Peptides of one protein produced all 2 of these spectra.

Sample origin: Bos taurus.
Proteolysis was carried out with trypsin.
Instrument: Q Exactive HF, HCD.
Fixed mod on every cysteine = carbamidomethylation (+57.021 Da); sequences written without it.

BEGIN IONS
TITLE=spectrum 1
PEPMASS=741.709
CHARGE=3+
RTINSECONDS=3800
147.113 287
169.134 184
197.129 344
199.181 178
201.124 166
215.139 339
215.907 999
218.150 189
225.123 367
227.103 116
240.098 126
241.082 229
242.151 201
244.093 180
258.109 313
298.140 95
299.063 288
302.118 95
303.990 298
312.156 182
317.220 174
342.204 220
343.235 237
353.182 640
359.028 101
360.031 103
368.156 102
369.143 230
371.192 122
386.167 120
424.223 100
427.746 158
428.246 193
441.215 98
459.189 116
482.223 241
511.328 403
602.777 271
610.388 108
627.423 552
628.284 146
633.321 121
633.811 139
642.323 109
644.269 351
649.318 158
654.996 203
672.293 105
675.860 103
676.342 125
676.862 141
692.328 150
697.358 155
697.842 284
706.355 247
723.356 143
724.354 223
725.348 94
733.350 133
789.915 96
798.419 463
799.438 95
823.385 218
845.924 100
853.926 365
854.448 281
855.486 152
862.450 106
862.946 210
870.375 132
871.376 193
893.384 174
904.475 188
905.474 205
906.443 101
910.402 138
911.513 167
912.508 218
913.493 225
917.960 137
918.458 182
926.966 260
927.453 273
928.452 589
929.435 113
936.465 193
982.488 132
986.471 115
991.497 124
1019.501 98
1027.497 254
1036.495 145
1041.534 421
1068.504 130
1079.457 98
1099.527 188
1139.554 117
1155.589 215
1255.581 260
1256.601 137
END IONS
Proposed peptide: ELQEQLAQQQVHVEMDVAK
Estimated probability: 0.98
Ion assignments:
y(1): 147.113
y(2): 218.150
y(3): 317.220
y(6): 692.328
y(8): 928.452
y(10): 1155.589
y(11)++: 642.323
y(12)++: 706.355
y(14)++: 798.419
y(15)++: 862.450
y(16)++: 926.966
b(3): 371.192
b(5): 628.284
y(2)-NH3: 201.124
y(11)-H2O++: 633.321
y(11)-NH3++: 633.811
y(12)-H2O++: 697.358
y(12)-NH3++: 697.842
y(13)-NH3++: 733.350
y(14)-NH3++: 789.915
y(15)-NH3++: 853.926
y(16)-H2O++: 917.960
y(16)-NH3++: 918.458
y(17)-NH3++: 982.488
b(2)-H2O: 225.123
b(3)-H2O: 353.182
b(4)-H2O: 482.223
b(6)-H2O: 723.356
b(6)-NH3: 724.354
a(2): 215.139
int. QEQ-H2O: 368.156
int. QEQ: 386.167
y(15)++ M+1: 862.946

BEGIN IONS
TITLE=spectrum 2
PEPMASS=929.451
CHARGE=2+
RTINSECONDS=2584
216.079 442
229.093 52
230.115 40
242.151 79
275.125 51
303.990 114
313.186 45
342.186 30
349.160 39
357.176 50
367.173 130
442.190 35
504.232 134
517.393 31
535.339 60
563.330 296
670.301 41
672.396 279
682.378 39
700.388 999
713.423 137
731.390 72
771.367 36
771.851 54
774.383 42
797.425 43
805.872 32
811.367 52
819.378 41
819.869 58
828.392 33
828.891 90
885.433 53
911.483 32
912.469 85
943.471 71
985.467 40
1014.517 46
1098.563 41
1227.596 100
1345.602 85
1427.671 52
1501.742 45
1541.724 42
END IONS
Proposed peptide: LQDETNQRLEAENNLA
Estimated probability: 0.99
Ion assignments:
y(13): 1501.742
b(2): 242.151
b(3): 357.176
b(8): 985.467
b(9): 1098.563
b(10): 1227.596
b(12): 1427.671
b(13): 1541.724
b(13)++: 771.367
b(14)++: 828.392
b(7)-H2O: 811.367
b(14)-H2O++: 819.378
b(14)-NH3++: 819.869

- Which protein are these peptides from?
  Glial fibrillary acidic protein (GFAP, Q28115).

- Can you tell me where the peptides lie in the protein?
  LQDETNQRLEAENNLA (151-166), ELQEQLAQQQVHVEMDVAK (206-224).

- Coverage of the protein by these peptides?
  Covered residues: 35/428 (8%).